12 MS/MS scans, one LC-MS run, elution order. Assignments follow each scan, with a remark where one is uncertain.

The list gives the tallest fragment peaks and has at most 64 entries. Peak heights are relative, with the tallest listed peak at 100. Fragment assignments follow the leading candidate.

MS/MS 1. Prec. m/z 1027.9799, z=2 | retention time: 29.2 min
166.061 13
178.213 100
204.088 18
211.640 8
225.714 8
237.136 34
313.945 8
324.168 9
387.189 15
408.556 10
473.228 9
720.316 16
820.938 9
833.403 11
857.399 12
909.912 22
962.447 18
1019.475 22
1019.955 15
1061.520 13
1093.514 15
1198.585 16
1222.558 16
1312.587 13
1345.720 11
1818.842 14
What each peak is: y6 at 720.32 | y7 +L at 833.40 | y8 +E at 962.45 | y9 +V at 1061.52 | y10 +H at 1198.59 | y11 +N at 1312.59 | y16 at 1818.84 | y16 2+ at 909.91 | b2 +VH at 237.14 | b3 +S at 324.17 | b8 at 857.40 | b10 +HV at 1093.51 | b11 +E at 1222.56 | y3-NH3 at 387.19 | precursor-NH3 2+ at 1019.48
Proposed sequence: VHSGSFQNHVELSNDQEK - probable
Modifications: none | Share of listed intensity explained: 54%

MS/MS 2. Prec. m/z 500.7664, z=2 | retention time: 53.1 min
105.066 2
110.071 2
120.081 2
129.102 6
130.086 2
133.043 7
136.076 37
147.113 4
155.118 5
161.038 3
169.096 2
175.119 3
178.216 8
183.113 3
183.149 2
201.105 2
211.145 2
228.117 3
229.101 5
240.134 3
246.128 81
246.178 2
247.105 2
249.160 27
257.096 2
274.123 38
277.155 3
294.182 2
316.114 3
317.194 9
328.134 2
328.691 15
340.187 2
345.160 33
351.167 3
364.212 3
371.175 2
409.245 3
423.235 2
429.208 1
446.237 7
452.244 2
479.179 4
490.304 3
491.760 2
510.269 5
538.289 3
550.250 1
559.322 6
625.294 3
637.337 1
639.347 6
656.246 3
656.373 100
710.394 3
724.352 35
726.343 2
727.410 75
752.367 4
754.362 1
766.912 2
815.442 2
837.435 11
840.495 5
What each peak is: y3 +GAR(+14.02) at 317.19 | y4 +E at 446.24 | y5 +L at 559.32 | y6 +P at 656.37 | y6 2+ at 328.69 | y7 +A at 727.41 | y7 2+ at 364.21 | y8 +L at 840.50 | b2 +C(+57.02)L at 274.12 | b3 +A at 345.16 | y4-NH3 at 429.21 | y6-NH3 at 639.35 | a1 at 133.04 | a2 at 246.13 | precursor-H2O 2+ at 491.76 | internal AP at 169.10 | internal PL-CO at 183.15 | internal PL at 211.15 | internal PLE at 340.19
Proposed sequence: C(+57.02)LAPLEGAR(+14.02) - outside chance; else C(+57.02)LAPLE(+14.02)GAR - outside chance
The fragments leave the site open.

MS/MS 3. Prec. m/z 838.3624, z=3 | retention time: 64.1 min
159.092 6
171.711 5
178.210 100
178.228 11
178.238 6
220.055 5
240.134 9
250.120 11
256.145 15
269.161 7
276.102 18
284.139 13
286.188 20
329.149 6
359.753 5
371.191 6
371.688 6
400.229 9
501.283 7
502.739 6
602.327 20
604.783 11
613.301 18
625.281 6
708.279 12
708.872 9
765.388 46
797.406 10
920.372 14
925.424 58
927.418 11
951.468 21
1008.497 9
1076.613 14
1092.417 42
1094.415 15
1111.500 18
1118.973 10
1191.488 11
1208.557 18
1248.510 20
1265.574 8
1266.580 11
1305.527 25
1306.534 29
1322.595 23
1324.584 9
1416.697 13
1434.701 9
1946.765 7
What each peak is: y2 +PR(+14.02) at 286.19 | y3 +N at 400.23 | y4 +T at 501.28 | y5 +T at 602.33 | y6 +Y at 765.39 | y7 +C(+57.02) at 925.42 | y8 +W at 1111.50 | y9 +P at 1208.56 | y9 2+ at 604.78 | y10 +G at 1265.57 | y11 +G at 1322.60 | b5 at 708.28 | b7 +PD at 920.37 | b9 +GD at 1092.42 | b10 +V at 1191.49 | b11 +G at 1248.51 | b12 +G at 1305.53 | y2-NH3 at 269.16 | a2 at 250.12 | internal PW-CO at 256.15 | internal PW at 284.14 | immonium W at 159.09 | y10 iso1 at 1266.58 | b12 iso1 at 1306.53
Proposed sequence: NYC(+57.02)RNPDGDVGGPWC(+57.02)YTTNPR(+14.02) - probable
Modifications: carbamidomethylation on C3, carbamidomethylation on C15 and methylation on R21 | Share of listed intensity explained: 57% | Protein: Plasminogen (PLG, P12545) | Residues: 529-549

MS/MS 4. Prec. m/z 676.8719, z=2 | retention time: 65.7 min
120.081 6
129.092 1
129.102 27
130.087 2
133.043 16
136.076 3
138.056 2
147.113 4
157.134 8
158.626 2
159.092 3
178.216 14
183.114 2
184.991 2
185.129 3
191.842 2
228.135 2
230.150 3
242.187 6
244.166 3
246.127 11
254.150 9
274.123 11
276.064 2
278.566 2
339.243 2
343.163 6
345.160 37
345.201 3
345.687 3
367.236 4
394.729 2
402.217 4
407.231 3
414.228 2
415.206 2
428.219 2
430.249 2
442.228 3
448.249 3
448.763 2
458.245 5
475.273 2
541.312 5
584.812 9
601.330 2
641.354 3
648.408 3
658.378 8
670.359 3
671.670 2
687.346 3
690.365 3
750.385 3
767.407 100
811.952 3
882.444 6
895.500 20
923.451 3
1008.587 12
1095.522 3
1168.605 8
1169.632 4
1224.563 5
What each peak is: y5 at 541.31 | y6 +E at 670.36 | y7 +P at 767.41 | y8 +K at 895.50 | y9 +L at 1008.59 | y10 2+ +C(+57.02) at 584.81 | y11 2+ +L at 641.35 | b2 +AL at 185.13 | b3 +C(+57.02) at 345.16 | b4 +L at 458.25 | y7-NH3 at 750.39 | a2 at 157.13 | a4 at 430.25 | internal LK at 242.19 | internal LC(+57.02)-CO at 246.13 | internal LC(+57.02) at 274.12 | internal C(+57.02)LK at 402.22 | immonium C(cam) at 133.04
Proposed sequence: ALC(+57.02)LKPELVN(-17.03)GR - outside chance; else ALC(+57.02)LKPEIVN(-17.03)GR - outside chance
The sequence fits with Ile and with Leu.

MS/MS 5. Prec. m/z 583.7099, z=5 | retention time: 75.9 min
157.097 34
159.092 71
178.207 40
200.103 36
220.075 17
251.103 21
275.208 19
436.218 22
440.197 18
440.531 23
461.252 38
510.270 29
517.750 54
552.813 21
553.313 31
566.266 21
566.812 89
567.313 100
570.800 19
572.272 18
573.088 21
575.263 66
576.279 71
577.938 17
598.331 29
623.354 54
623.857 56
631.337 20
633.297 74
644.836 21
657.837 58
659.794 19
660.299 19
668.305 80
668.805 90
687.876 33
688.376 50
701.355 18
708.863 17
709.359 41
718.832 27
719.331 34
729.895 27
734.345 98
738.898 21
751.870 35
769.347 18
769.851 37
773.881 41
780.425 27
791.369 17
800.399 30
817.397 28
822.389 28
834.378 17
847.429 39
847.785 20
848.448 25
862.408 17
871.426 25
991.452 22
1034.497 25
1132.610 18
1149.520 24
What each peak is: y4 at 461.25 | y5 +D at 576.28 | y6 +G at 633.30 | y7 +T at 734.35 | y8 +L at 847.43 | b2 +GV at 157.10 | b22 3+ at 780.43 | b21-H2O 2+ at 1132.61
Proposed sequence: GVAQEPVHLDSPAIKHQFLLTGDTQGR - uncertain

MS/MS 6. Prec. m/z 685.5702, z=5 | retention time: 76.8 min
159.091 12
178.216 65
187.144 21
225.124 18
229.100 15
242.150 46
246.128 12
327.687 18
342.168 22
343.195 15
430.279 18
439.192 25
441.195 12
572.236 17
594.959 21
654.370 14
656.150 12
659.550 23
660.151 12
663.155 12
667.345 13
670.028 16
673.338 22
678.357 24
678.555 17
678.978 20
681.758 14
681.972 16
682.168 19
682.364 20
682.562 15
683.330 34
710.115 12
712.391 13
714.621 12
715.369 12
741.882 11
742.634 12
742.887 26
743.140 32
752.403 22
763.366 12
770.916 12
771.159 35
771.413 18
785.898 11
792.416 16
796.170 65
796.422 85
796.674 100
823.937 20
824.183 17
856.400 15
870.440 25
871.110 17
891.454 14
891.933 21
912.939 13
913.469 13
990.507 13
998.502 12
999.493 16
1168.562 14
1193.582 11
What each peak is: y4 at 430.28 | y6 +SH at 654.37 | y6 2+ at 327.69 | y8 +SE at 870.44 | y9 +Q at 998.50 | y12 2+ +TFV at 673.34 | y13 2+ +H at 741.88 | y23 3+ at 871.11 | b2 +IQ at 242.15 | b3 +T at 343.20 | b2-NH3 at 225.12 | precursor-H2O 5+ at 681.76 | precursor-NH3 5+ at 681.97 | precursor-NH3 5+ iso1 at 682.17 | precursor-NH3 5+ iso2 at 682.36 | precursor-NH3 5+ iso3 at 682.56
Proposed sequence: IQTLLDKYNAEKPKNAIHTFVQSESHLAAR at M+1 - probable; else IQTLLDKYNAEKPKN(+0.98)AIHTFVQSESHLAAR - outside chance
Deamidation and a 13C precursor both add about 1 Da.
Modifications: none | Share of listed intensity explained: 22%

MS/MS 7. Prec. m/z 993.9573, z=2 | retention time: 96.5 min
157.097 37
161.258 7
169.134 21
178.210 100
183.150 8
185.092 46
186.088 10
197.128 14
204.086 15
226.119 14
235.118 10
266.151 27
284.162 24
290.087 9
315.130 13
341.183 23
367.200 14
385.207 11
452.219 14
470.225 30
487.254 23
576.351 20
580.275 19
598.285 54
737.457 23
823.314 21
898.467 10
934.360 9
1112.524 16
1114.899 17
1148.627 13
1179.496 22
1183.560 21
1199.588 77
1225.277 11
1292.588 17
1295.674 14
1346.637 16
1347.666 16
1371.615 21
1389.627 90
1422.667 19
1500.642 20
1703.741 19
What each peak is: y7 at 823.31 | y10 +LNE at 1179.50 | y11 +I at 1292.59 | y12 +P at 1389.63 | y15 +GEQ at 1703.74 | b2 +SP at 185.09 | b3 +V at 284.16 | b4 +G at 341.18 | b5 +E at 470.23 | b6 +Q at 598.29 | y8-H2O at 934.36 | y12-H2O at 1371.62 | y13-NH3 at 1500.64 | b3-H2O at 266.15 | b5-H2O at 452.22 | b6-H2O at 580.28 | a2 at 157.10 | internal PV-CO at 169.13 | internal PV at 197.13 | internal QP at 226.12 | internal GEQ at 315.13
Proposed sequence: SPVGEQPILNEHTFC(+57.02)AGM - probable
Modifications: carbamidomethylation on C15 | Share of listed intensity explained: 54%

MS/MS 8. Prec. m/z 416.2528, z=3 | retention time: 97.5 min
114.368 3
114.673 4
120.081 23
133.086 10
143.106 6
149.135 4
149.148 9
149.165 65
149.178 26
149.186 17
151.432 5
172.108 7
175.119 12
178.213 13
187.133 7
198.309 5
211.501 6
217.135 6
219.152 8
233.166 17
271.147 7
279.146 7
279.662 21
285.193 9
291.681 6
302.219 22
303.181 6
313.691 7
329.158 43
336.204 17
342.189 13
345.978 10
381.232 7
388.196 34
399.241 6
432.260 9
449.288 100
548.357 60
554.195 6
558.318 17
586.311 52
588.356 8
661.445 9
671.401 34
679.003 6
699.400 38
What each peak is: y2 +IR(+14.02) at 302.22 | y3 +F at 449.29 | y4 +V at 548.36 | y5 +L at 661.45 | y9 2+ at 588.36 | b3 +ANR at 342.19 | b5 +PF at 586.31 | b6 +L at 699.40 | y1-NH3 at 172.11 | y2-NH3 at 285.19 | y3-NH3 at 432.26 | a5 at 558.32 | a6 at 671.40 | immonium F at 120.08
Proposed sequence: ANRPFLVFIR(+14.02) - probable
Modifications: methylation on R10 | Share of listed intensity explained: 50%

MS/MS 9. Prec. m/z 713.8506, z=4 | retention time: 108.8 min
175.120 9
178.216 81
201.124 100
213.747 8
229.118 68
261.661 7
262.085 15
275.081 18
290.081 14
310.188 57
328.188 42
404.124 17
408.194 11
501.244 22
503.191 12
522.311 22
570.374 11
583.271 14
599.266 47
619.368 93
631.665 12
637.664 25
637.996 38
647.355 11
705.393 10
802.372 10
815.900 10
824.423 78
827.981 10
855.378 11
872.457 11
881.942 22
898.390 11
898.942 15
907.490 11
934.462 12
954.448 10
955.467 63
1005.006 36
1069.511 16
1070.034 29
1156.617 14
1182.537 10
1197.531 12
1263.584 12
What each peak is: y1 +R at 175.12 | y4 +PHL at 522.31 | y4 2+ at 261.66 | y5 +P at 619.37 | y5 2+ at 310.19 | y8 +N(-17.03)GV at 872.46 | y11 +GNI at 1156.62 | y12 2+ +H at 647.36 | y15 2+ +PQE at 824.42 | y16 2+ +D at 881.94 | y17 2+ +F at 955.47 | y18 2+ +V at 1005.01 | y19 2+ +E at 1069.51 | b2 +DL at 229.12 | b3 +V at 328.19 | y15-NH3 2+ at 815.90 | a2 at 201.12 | internal C(+57.02)E-CO at 262.09 | internal NC(+57.02) at 275.08 | internal C(+57.02)E at 290.08 | internal NC(+57.02)E at 404.12 | internal NC(+57.02)EV at 503.19
Proposed sequence: DLVINC(+57.02)EVFDPQEHGNIN(-17.03)GVPPHLR - outside chance; else DLVINC(+57.02)EVFDPQEHGN(-17.03)INGVPPHLR - outside chance
The fragments leave the site open.

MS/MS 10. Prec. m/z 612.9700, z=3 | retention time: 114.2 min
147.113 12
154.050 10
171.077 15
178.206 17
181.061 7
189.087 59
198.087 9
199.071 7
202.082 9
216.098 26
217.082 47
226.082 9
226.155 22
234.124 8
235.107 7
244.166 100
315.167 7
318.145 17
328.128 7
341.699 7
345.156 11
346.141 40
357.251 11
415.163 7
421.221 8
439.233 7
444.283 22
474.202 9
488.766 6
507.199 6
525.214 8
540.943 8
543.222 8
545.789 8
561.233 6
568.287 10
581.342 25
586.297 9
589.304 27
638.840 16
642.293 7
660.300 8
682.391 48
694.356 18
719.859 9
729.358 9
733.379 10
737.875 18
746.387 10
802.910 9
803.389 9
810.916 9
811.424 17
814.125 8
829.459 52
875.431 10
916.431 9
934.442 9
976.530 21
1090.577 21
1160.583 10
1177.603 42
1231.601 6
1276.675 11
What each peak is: y1 +K at 147.11 | y2 +P at 244.17 | y3 +L at 357.25 | y4 +S at 444.28 | y5 +H at 581.34 | y6 +T at 682.39 | y6 2+ at 341.70 | y7 +F at 829.46 | y8 +F at 976.53 | y8 2+ at 488.77 | y9 +N at 1090.58 | y9 2+ at 545.79 | y10 +S at 1177.60 | y10 2+ at 589.30 | y11 +V at 1276.68 | y11 2+ at 638.84 | y14 2+ +FS(-18.01)Q at 810.92 | y14 3+ at 540.94 | y15 2+ +E at 875.43 | b2 +SE at 217.08 | b5 +FS(-18.01)Q at 561.23 | b6 +V at 660.30 | y2-H2O at 226.16 | y10-NH3 at 1160.58 | y12-NH3 2+ at 694.36 | b2-H2O at 199.07 | b3-H2O at 346.14 | b4-H2O at 415.16 | b5-H2O at 543.22 | b6-H2O at 642.29 | a2 at 189.09 | internal S(-18.01)Q at 198.09 | internal SN at 202.08 | internal QVS at 315.17 | internal FS(-18.01)Q at 345.16 | internal THSL at 439.23 | internal EFS(-18.01)Q at 474.20 | y14 2+ iso1 at 811.42
Proposed sequence: SEFS(-18.01)QVSNFFTHSLPK - outside chance; else S(-18.01)EFSQVSNFFTHSLPK - outside chance; else SE(-18.01)FSQVSNFFTHSLPK - outside chance
The fragments leave the site open.

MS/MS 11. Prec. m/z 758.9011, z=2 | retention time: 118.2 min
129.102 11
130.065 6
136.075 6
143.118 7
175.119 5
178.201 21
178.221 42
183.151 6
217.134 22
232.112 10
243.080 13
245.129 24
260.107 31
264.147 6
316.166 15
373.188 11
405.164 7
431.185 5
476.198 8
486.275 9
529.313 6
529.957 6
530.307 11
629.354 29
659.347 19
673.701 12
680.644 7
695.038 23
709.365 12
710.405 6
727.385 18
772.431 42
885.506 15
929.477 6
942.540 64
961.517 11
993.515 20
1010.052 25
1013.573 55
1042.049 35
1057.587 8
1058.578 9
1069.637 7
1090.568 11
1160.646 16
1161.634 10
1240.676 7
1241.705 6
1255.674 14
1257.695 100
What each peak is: y1 +R at 175.12 | y6 at 659.35 | y7 +L at 772.43 | y8 +I at 885.51 | y9 +G at 942.54 | y10 +A at 1013.57 | y11 +F at 1160.65 | y12 +P at 1257.70 | y12 2+ at 629.35 | y13 2+ +C(+57.02) at 709.37 | b2 +VC(+57.02) at 260.11 | y12-NH3 at 1240.68 | a2 at 232.11 | internal PF-CO at 217.13 | internal PF at 245.13 | internal PFA at 316.17 | internal PFAG at 373.19 | internal C(+57.02)PFA at 476.20 | internal PFAGI at 486.28
Proposed sequence: VC(+57.02)PFAGILE(+14.02)NGAVR - uncertain; else VC(+57.02)PFAGILENGAVR(+14.02) - outside chance
The fragments leave the site open.

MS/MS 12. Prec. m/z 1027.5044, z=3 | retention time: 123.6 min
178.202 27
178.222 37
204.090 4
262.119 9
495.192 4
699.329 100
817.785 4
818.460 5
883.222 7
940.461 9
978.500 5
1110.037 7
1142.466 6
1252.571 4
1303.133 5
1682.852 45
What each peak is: y9 at 1142.47 | y11 2+ +VR at 699.33 | b2 +FN at 262.12 | b15 at 1682.85 | y18-NH3 2+ at 1110.04 | y22-NH3 2+ at 1303.13
Proposed sequence: FNPVTGEVPPRYPLDVRDYFMPC(+57.02)PGR at M+1 - uncertain

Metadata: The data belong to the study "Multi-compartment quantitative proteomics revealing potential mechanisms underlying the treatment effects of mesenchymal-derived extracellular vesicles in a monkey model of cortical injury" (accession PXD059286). Biological source: Macaca mulatta. Protein digestion was performed with trypsin. Instrument: Orbitrap Fusion Lumos (fragmentation by HCD).